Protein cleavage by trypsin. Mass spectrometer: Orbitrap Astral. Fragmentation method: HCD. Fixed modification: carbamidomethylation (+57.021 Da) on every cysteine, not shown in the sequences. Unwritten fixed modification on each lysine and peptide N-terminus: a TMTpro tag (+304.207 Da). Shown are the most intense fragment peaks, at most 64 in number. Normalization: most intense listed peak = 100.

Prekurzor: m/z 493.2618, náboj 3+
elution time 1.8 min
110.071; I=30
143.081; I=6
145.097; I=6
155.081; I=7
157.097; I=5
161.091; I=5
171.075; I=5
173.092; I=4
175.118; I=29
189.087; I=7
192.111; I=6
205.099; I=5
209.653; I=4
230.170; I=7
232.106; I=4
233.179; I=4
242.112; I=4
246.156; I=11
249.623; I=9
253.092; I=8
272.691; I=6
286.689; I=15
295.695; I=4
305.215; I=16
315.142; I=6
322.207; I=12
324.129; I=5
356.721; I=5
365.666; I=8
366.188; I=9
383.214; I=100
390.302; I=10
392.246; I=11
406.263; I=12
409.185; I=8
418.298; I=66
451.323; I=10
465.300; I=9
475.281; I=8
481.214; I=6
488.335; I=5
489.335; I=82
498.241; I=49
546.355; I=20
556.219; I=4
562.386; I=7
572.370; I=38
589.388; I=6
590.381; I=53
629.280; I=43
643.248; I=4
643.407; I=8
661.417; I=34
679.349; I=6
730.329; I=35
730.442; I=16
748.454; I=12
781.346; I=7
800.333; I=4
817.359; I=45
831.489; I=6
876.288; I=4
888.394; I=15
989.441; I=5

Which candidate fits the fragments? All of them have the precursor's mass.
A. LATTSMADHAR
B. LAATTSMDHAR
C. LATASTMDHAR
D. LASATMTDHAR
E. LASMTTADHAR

The peptide is LATASTMDHAR (C). The b and y ion matches total 11 for A, 14 for B, 19 for C, 12 for D and 9 for E.

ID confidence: 99%
What each peak is: 110.07 imm. H, 145.10 int AT-CO, 155.08 int AT-H2O, 161.09 int ST-CO, 171.08 int ST-H2O, 173.09 int AT, 175.12 y1, 189.09 int ST, 192.11 y3++, 246.16 y2, 249.62 y4++, 253.09 int DH, 305.22 cleaved tag, 315.14 y5++, 324.13 int DHA, 365.67 y6++, 366.19 y3-NH3, 383.21 y3, 390.30 a1, 409.19 y7++, 418.30 b1, 481.21 y4-NH3, 489.34 b2, 498.24 y4, 562.39 a3, 572.37 b3-H2O, 590.38 b3, 629.28 y5, 643.41 b4-H2O, 661.42 b4, 730.33 y6, 730.44 b5-H2O, 748.45 b5, 800.33 y7-NH3, 817.36 y7, 831.49 b6-H2O, 888.39 y8, 989.44 y9